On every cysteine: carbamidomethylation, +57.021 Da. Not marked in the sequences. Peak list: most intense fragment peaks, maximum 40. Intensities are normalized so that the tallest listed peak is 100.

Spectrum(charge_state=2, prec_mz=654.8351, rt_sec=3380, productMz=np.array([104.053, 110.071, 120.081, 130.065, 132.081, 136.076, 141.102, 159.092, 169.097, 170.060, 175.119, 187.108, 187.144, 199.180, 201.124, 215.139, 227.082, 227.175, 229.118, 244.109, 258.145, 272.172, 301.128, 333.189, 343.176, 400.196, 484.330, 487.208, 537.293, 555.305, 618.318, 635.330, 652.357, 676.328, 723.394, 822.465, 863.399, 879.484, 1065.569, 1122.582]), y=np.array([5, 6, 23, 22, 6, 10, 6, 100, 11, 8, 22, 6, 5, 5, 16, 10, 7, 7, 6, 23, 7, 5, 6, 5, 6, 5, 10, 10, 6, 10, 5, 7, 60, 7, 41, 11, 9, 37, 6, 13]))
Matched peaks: internal AP-CO (141.10), Imm-W (159.09), internal AP (169.10), b2+ (244.11), y2+ (272.17), internal GWG (301.13), internal WGV (343.18), internal GWGV (400.20), b4+ (487.21), y4-H2O+ (537.29), y4+ (555.31), y5-NH3+ (635.33), y5+ (652.36), y6+ (723.39), y7+ (822.47), y8+ (879.48), y9+ (1065.57), y10+ (1122.58)
Leading candidate: WGWGVAPPWRP
Assignment confidence: secure
PTMs: none
Molecular formula: C66H85N17O12
Precursor error: -0.5 ppm
Backbone bonds with an ion: 8 of 10
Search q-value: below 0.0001
Source protein: ABM domain-containing protein (FRAAL2473, Q0RMX4)
Organism: Frankia alni
Observed mass: 1307.656 Da
Residues the ladder does not order: P8-W9, R10-P11

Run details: Source species: Frankia alni ACN14a. Experimental condition: strain: ACN14a. Proteins were cut into peptides with trypsin. Analysis was carried out on Q Exactive.